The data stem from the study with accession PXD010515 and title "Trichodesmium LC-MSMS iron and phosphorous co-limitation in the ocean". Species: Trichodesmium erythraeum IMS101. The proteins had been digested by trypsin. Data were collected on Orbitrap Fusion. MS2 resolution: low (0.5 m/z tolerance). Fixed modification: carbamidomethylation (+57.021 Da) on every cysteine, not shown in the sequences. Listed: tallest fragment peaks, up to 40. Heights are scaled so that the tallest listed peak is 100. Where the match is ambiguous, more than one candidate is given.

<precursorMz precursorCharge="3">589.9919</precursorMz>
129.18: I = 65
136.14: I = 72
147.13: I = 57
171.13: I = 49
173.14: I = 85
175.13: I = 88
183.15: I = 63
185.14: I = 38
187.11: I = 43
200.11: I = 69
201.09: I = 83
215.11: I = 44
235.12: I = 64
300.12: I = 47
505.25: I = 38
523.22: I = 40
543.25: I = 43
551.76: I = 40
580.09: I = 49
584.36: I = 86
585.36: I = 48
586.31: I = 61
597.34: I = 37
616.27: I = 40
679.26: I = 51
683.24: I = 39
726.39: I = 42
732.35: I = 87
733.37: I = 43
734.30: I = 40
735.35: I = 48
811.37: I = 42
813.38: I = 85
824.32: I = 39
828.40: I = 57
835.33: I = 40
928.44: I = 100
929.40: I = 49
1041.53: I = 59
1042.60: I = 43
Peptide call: LGEIGEKLDLNNSPLR (0.99)
Theoretical neutral mass: 1766.9527 Da | Precursor error: +0.7 ppm | Cleavages seen: 8 of 15 | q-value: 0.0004 | Protein's organism: Trichodesmium erythraeum | Measured neutral mass: 1766.954 Da | Order not shown by the fragments: I4-K7, L10-N11, N12-L15
Fragment annotation:
171.13: b(2)+
175.13: y(1)+
300.12: b(3)+
584.36: prec-H2O+++
586.31: y(5)+
735.35: y(13)++
813.38: y(7)+
828.40: y(15)++
928.44: y(8)+
929.40: y(8)+ M+1
1041.53: y(9)+
1042.60: y(9)+ M+1